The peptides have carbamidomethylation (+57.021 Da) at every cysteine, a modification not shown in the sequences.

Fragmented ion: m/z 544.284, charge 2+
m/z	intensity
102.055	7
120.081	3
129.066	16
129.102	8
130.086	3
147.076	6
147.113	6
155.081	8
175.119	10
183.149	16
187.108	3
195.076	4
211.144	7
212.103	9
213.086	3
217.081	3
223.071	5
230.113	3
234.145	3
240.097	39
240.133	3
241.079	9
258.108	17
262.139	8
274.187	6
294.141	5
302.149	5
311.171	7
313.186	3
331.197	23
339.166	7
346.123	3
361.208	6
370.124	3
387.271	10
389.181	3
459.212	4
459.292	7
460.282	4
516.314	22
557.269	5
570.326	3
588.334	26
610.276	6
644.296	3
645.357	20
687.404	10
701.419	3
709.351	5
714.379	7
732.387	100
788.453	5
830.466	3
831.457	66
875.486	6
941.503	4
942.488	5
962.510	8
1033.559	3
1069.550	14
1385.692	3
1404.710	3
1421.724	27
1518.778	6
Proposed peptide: QEELGAVVDK [0.99]
Mods: none; Formula: C46H78N12O18; Monoisotopic mass: 1086.5557 Da; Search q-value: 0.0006; Stretches of unproven order: Q1-E2, G5-V7
Fragment ions:
102.055	7	Imm-E
120.081	3	n/a
129.066	16	n/a
129.102	8	y1-H2O+
130.086	3	y1-NH3+
147.076	6	n/a
147.113	6	y1+
155.081	8	n/a
175.119	10	n/a
183.149	16	n/a
187.108	3	n/a
195.076	4	n/a
211.144	7	n/a
212.103	9	n/a
213.086	3	n/a
217.081	3	n/a
223.071	5	n/a
230.113	3	a2+
234.145	3	n/a
240.097	39	b2-H2O+
240.133	3	n/a
241.079	9	b2-NH3+
258.108	17	b2+
262.139	8	y2+
274.187	6	n/a
294.141	5	n/a
302.149	5	n/a
311.171	7	n/a
313.186	3	n/a
331.197	23	n/a
339.166	7	n/a
346.123	3	n/a
361.208	6	y3+
370.124	3	b3-NH3+
387.271	10	n/a
389.181	3	n/a
459.212	4	n/a
459.292	7	n/a
460.282	4	n/a
516.314	22	n/a
557.269	5	n/a
570.326	3	y6-H2O+
588.334	26	y6+
610.276	6	n/a
644.296	3	n/a
645.357	20	n/a
687.404	10	n/a
701.419	3	y7+
709.351	5	b7-H2O+
714.379	7	n/a
732.387	100	n/a
788.453	5	n/a
830.466	3	y8+
831.457	66	n/a
875.486	6	n/a
941.503	4	n/a
942.488	5	n/a
962.510	8	n/a
1033.559	3	n/a
1069.550	14	n/a
1385.692	3	n/a
1404.710	3	n/a
1421.724	27	n/a
1518.778	6	n/a

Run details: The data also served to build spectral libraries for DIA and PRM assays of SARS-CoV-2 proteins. The digestion used trypsin. Spectrometer: Orbitrap Fusion Lumos.